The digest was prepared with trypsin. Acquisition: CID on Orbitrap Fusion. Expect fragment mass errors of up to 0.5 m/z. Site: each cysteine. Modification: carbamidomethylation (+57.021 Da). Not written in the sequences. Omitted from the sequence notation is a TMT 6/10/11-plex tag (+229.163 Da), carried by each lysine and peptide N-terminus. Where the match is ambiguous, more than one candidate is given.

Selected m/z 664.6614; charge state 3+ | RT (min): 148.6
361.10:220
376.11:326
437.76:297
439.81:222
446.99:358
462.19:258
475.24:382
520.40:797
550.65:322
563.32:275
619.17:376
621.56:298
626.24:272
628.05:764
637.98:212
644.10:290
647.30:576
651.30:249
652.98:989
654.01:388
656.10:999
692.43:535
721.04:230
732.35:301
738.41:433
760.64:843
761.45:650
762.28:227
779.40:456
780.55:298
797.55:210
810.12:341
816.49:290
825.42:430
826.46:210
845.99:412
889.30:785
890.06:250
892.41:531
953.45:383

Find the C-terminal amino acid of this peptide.
Arginine, i.e. R.

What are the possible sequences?
DAFESLFQSFETWR
Estimated probability: 99%
Runners-up: none in contention

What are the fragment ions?
361.10 -> y2 | 462.19 -> y3 | 520.40 -> b7^2+ | 550.65 -> y8^2+ | 563.32 -> b3 | 628.05 -> b9^2+ | 651.30 -> y10^2+ | 692.43 -> b4 or b10-18^2+ | 738.41 -> y5 | 779.40 -> b5 | 780.55 -> b5 13C | 816.49 -> b12^2+ | 825.42 -> y6 | 826.46 -> y6 13C | 892.41 -> b6 | 953.45 -> y7

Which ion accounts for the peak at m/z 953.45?
m/z 953.45 is assigned as y7, that is, the last 7 residues (QSFETWR), charge 1+.

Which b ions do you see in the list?
b3, b5, b6, b7, b9 and b12.

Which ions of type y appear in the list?
y2, y3, y5, y6, y7, y8 and y10.